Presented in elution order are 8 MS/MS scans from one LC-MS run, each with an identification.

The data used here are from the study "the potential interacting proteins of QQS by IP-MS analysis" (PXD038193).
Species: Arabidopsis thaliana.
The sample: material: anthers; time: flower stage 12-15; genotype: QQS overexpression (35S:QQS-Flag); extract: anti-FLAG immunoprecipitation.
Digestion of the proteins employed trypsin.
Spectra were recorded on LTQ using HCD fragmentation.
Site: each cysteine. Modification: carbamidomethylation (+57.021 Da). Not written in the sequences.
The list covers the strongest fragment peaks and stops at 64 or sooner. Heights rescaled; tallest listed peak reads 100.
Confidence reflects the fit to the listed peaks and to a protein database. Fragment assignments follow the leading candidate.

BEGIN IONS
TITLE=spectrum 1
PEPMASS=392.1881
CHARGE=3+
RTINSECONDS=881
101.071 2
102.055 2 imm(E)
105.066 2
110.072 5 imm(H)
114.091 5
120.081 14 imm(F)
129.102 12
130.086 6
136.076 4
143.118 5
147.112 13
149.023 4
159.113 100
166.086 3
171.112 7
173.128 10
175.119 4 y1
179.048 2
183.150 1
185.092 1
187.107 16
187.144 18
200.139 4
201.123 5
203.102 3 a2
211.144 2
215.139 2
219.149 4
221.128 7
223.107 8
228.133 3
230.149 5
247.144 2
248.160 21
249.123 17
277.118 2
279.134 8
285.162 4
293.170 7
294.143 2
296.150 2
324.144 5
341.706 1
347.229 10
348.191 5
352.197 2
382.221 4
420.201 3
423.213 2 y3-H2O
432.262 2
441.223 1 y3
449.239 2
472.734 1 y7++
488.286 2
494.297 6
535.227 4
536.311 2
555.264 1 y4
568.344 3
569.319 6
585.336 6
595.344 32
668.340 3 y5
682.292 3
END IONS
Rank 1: TEFELNHER
Confidence: 90%
PTMs: none
Molecular formula: C50H75N15O18
Calculated monoisotopic mass: 1173.5415 Da
Precursor error: +0.9 ppm
Bond coverage: 5 of 8

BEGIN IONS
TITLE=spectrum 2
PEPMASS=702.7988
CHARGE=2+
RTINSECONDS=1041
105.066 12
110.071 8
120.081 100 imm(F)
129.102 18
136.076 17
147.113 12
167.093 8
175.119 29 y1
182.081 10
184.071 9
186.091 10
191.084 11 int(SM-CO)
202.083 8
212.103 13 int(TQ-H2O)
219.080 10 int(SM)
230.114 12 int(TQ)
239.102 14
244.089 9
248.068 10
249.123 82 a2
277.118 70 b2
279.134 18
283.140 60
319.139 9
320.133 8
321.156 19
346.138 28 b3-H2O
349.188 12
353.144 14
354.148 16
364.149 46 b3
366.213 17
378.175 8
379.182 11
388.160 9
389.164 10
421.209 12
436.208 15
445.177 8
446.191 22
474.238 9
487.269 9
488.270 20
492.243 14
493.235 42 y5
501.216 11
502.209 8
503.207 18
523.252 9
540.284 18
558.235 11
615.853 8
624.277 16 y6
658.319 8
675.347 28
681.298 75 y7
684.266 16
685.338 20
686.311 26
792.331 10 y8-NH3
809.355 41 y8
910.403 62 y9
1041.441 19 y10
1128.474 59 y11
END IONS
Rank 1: FESMTQGMGSSSR
Confidence: 99%
PTMs: none
Molecular formula: C55H89N17O22S2
Calculated monoisotopic mass: 1403.5809 Da
Precursor error: +1.5 ppm
Bond coverage: 8 of 12

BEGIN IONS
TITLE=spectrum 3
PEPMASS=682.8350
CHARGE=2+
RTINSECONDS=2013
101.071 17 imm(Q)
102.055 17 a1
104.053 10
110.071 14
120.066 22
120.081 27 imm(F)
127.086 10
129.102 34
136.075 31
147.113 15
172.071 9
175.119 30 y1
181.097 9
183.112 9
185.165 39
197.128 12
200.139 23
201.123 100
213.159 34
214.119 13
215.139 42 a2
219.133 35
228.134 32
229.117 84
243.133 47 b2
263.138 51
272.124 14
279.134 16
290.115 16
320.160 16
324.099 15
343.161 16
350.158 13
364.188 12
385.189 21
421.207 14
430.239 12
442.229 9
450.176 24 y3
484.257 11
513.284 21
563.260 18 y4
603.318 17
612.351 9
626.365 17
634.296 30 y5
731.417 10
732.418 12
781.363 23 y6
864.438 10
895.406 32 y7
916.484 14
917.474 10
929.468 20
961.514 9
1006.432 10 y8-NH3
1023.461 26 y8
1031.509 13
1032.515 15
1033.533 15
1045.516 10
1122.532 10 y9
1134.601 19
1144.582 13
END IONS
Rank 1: ELVQNFAICDR
Confidence: 99%
PTMs: only the fixed ones
Molecular formula: C58H93N17O19S
Calculated monoisotopic mass: 1363.6554 Da
Precursor error: +0.0 ppm
Bond coverage: 8 of 10

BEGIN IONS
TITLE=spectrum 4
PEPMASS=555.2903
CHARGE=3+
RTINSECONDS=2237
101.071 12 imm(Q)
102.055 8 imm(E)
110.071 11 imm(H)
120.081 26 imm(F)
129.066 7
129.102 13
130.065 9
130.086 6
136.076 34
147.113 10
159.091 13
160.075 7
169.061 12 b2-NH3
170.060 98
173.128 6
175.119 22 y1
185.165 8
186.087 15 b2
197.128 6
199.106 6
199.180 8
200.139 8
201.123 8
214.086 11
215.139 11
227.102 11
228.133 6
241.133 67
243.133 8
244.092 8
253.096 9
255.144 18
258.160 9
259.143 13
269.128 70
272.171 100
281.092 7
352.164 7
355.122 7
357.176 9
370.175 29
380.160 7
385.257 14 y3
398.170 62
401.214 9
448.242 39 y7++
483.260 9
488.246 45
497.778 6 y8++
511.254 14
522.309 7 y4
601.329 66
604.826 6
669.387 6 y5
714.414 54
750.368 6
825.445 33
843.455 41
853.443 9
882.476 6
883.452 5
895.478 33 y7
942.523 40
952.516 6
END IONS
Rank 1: GQQNELVPEFHPLR
Confidence: 85%
PTMs: none
Molecular formula: C74H114N22O22
Calculated monoisotopic mass: 1662.8478 Da
Precursor error: +0.8 ppm
Bond coverage: 7 of 13

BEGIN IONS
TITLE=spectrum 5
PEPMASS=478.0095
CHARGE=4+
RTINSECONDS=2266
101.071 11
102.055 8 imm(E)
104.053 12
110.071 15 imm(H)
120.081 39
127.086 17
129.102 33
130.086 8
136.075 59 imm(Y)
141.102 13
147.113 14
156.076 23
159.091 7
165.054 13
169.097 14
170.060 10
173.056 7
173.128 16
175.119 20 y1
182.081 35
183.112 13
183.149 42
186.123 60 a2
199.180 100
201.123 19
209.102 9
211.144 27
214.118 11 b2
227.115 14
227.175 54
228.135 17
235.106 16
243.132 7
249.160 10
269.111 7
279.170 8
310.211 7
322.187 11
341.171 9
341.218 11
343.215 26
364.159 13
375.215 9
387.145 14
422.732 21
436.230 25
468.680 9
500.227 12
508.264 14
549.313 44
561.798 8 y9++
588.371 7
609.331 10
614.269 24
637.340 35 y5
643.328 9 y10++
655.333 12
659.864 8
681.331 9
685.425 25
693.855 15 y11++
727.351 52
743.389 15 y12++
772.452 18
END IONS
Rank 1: NVPIVTYEDIKPHIDR
Confidence: 90%
PTMs: none
Molecular formula: C86H137N23O26
Calculated monoisotopic mass: 1908.0105 Da
Precursor error: -0.8 ppm
Bond coverage: 7 of 15

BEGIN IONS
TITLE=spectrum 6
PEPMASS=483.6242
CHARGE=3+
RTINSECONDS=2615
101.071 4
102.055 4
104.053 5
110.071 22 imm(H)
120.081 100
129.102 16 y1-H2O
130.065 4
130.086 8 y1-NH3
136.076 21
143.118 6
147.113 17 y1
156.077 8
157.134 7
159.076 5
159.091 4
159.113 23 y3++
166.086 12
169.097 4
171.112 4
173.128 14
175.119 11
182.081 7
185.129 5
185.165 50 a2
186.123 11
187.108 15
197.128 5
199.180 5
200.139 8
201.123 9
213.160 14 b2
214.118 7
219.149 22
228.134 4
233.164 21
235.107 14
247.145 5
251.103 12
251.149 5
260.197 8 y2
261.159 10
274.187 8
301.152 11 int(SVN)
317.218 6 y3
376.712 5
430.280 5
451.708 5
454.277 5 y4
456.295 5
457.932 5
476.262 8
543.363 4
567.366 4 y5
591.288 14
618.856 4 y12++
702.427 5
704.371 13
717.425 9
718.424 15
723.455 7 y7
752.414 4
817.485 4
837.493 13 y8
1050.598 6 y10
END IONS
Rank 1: LVSVNVNGVLHGIK
Confidence: 99%
PTMs: none
Molecular formula: C65H113N19O18
Calculated monoisotopic mass: 1447.8511 Da
Precursor error: -0.2 ppm
Bond coverage: 9 of 13

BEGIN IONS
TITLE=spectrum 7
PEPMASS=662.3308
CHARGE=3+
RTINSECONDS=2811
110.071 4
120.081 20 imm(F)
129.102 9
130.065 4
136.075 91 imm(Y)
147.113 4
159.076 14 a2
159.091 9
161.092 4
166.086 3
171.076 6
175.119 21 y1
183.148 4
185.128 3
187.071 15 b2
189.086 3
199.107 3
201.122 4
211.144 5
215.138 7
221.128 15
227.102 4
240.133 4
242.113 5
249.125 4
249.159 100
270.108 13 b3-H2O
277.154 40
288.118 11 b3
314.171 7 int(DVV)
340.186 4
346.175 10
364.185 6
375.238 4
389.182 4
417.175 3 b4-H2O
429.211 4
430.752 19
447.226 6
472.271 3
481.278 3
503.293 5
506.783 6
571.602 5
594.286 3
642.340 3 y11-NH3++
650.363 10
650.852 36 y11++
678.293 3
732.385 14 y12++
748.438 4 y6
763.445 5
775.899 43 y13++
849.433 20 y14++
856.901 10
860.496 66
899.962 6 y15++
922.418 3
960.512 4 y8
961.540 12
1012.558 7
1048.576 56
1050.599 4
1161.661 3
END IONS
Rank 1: DATFSYPSRPDVVIFDR
Confidence: 99%
PTMs: none
Molecular formula: C90H133N23O28
Calculated monoisotopic mass: 1983.9690 Da
Precursor error: +0.8 ppm
Bond coverage: 8 of 16

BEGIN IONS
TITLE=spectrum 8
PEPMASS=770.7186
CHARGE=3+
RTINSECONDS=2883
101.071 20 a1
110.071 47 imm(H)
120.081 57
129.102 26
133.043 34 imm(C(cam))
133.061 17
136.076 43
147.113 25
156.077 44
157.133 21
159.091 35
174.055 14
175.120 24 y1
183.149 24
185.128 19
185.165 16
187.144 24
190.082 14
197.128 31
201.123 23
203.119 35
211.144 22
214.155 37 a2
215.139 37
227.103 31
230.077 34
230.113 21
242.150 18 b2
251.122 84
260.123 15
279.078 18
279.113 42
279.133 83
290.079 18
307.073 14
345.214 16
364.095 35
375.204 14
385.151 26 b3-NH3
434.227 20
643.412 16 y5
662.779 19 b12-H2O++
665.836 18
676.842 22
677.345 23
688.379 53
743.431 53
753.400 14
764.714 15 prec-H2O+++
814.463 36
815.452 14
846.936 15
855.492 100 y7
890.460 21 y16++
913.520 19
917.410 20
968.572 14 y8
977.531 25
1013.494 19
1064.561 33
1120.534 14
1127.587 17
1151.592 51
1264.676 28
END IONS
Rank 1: QLCEANSVSESHIPDILLER
Confidence: 90%
PTMs: only the fixed ones
Molecular formula: C97H160N28O35S
Calculated monoisotopic mass: 2309.1322 Da
Precursor error: +0.8 ppm
Bond coverage: 6 of 19